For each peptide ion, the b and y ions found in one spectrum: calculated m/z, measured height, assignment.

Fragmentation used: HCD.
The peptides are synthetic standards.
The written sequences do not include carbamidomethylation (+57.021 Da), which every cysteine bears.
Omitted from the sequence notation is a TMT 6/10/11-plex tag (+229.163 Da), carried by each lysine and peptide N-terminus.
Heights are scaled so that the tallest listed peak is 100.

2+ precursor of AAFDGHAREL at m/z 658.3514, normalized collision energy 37
[132.102:3] = y1
[301.207:23] = b1
[372.244:17] = b2
[414.714:25] = b6^2
[417.246:5] = y3
[450.232:11] = b7^2
[488.283:5] = y4
[519.313:6] = b3
[528.283:17] = b8^2
[592.804:13] = b9^2
[625.342:4] = y5
[634.340:75] = b4
[682.363:100] = y6
[691.361:26] = b5
[797.390:5] = y7
[828.420:7] = b6
[899.457:2] = b7
[944.458:7] = y8
[1015.496:12] = y9

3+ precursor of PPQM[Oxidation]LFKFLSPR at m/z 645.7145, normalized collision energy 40
[175.119:100] = y1
[272.172:70] = y2
[327.223:22] = b1
[359.204:48] = y3
[424.276:5] = b2
[472.288:27] = y4
[488.811:12] = y6^2
[552.334:70] = b3
[562.345:27] = y7^2
[618.887:35] = y8^2
[619.356:60] = y5
[658.894:15] = b7^2
[699.370:15] = b4
[732.428:15] = b8^2
[788.970:12] = b9^2
[804.960:8] = y11^2
[812.454:15] = b5
[976.614:32] = y6
[1123.682:40] = y7
[1236.767:25] = y8
[1316.780:5] = b7

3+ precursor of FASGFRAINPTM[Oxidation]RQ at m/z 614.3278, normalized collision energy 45
[147.076:32] = y1
[303.178:15] = y2
[377.239:40] = b1
[483.772:20] = b7^2
[535.308:39] = b3
[540.314:36] = b8^2
[592.329:77] = b4
[597.335:100] = b9^2
[645.861:8] = b10^2
[648.313:4] = y5
[696.385:15] = b11^2
[739.398:33] = b5
[895.499:6] = b6
[966.536:3] = b7
[1193.663:5] = b9

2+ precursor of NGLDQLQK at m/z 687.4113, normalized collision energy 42
[344.213:42] = b1
[373.242:9] = y4^2
[376.276:100] = y1
[401.235:41] = b2
[504.334:35] = y2
[514.319:21] = b3
[617.418:18] = y3
[629.346:91] = b4
[745.477:19] = y4
[757.404:41] = b5
[860.504:8] = y5
[870.488:14] = b6
[973.588:2] = y6
[998.547:6] = b7
[1030.609:6] = y7

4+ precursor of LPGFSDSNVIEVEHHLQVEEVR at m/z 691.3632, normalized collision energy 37
[175.119:38] = y1
[274.187:44] = y2
[343.254:100] = b1
[403.230:11] = y3
[497.328:93] = b3
[505.275:30] = y8^2
[532.273:16] = y4
[539.617:4] = y13^3
[573.804:73] = y9^2
[631.341:23] = y5
[638.326:19] = y10^2
[644.397:95] = b4
[687.860:41] = y11^2
[731.429:31] = b5
[752.381:63] = y12^2
[759.400:43] = y6
[808.922:100] = y13^2
[846.456:55] = b6
[858.457:28] = y14^2
[872.484:84] = y7
[915.479:26] = y15^2
[933.488:29] = b7
[1009.543:87] = y8
[1047.531:72] = b8
[1146.601:46] = y9
[1275.644:20] = y10
[1374.712:7] = y11
[1503.755:8] = y12

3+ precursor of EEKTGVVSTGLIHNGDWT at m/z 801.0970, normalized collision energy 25
[306.145:6] = y2
[473.784:3] = b4^2
[551.829:18] = b6^2
[592.236:6] = y5
[601.363:21] = b7^2
[644.879:12] = b8^2
[695.403:6] = b9^2
[723.914:24] = b10^2
[729.295:27] = y6
[780.456:100] = b11^2
[836.998:97] = b12^2
[842.379:6] = y7
[905.527:33] = b13^2
[957.518:3] = y16^2
[962.549:3] = b14^2
[1012.485:6] = y9
[1048.573:12] = b16^2
[1113.532:3] = y10
[1200.564:6] = y11

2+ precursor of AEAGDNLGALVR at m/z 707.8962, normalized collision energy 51
[175.119:100] = y1
[274.187:12] = y2
[301.207:50] = b1
[387.271:6] = y3
[430.250:59] = b2
[458.309:4] = y4
[501.287:26] = b3
[515.330:7] = y5
[558.308:22] = b4
[628.414:4] = y6
[673.335:74] = b5
[787.378:58] = b6
[900.462:5] = b7
[914.505:1] = y9
[957.484:8] = b8
[985.543:2] = y10

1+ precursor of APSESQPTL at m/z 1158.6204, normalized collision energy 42
[132.102:1] = y1
[233.150:13] = y2
[301.207:100] = b1
[330.202:10] = y3
[398.260:8] = b2
[485.292:14] = b3
[614.335:32] = b4
[701.367:14] = b5
[829.425:4] = b6

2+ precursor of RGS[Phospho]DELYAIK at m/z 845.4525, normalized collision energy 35
[376.276:100] = y1
[386.271:30] = b1
[443.293:9] = b2
[489.360:34] = y2
[560.397:31] = y3
[723.460:22] = y4
[725.318:9] = b4
[836.544:13] = y5
[854.361:4] = b5
[965.587:34] = y6
[1080.614:9] = y7

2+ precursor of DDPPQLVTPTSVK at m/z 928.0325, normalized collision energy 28
[345.197:5] = b1
[376.276:7] = y1
[460.224:100] = b2
[475.344:2] = y2
[557.277:3] = b3
[562.376:2] = y3
[698.424:12] = y11^2
[760.477:13] = y5
[782.388:2] = b5
[861.524:9] = y6
[895.472:4] = b6
[960.593:3] = y7
[994.541:4] = b7
[1073.677:2] = y8
[1095.588:3] = b8
[1298.788:2] = y10
[1395.841:21] = y11

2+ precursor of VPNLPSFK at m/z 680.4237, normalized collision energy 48
[329.239:100] = b1
[354.218:3] = y4^2
[376.276:49] = y1
[426.291:3] = b2
[523.344:27] = y2
[540.334:19] = b3
[610.376:20] = y3
[653.418:4] = b4
[707.429:65] = y4
[820.513:6] = y5
[934.556:2] = y6
[1031.609:5] = y7

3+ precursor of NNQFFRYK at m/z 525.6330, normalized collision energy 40
[344.213:40] = b1
[348.224:5] = y3^2
[376.276:66] = y1
[421.758:8] = y4^2
[458.256:44] = b2
[495.292:7] = y5^2
[518.780:18] = b6^2
[539.339:93] = y2
[559.321:10] = y6^2
[586.315:100] = b3
[600.312:3] = b7^2
[616.343:12] = y7^2
[695.440:2] = y3
[733.383:40] = b4
[842.509:3] = y4
[880.451:15] = b5
[989.577:4] = y5
[1199.616:2] = b7